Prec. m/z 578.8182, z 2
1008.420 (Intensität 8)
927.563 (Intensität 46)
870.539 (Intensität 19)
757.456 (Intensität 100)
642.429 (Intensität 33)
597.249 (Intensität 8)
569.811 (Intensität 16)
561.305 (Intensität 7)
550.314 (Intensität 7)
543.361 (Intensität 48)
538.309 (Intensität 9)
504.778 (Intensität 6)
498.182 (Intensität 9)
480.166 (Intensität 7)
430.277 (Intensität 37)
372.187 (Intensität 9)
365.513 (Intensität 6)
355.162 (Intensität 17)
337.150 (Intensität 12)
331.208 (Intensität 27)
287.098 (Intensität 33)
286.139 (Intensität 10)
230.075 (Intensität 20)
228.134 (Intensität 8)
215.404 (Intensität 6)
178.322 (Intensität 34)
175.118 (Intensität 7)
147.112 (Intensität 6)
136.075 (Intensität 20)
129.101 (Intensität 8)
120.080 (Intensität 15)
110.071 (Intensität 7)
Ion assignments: 175.118: y1, 331.208: y3, 430.277: y4, 543.361: y5, 642.429: y6, 757.456: y7, 870.539: y8, 927.563: y9, 230.075: b2, 287.098: b3, 498.182: b5-NH3, 597.249: b6-NH3, 569.811: precursor-H2O^2, 286.139: internal GLN(deam)
Best candidate: DNGLN(deam)VIVGVR
Confidence in the match: 0.99
Modifications: deamidation on N5
Elemental formula: C49H85N15O17
Calculated monoisotopic mass: 1155.6248 Da
Mass error: -2.5 ppm
Share of listed intensity explained: 68%
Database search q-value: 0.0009
Measured neutral mass: 1155.622 Da
Order taken from the database: D1-N2, G9-V10

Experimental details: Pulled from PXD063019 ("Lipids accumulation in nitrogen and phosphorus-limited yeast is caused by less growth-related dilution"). Species in the dataset: Yarrowia lipolytica and Rhodotorula toruloides. The sample: strain: IFO0880; material: cells; method: label-free data-dependent acquisition, Orbitrap Fusion Lumos. Digested with trypsin. MS/MS fragmentation: HCD.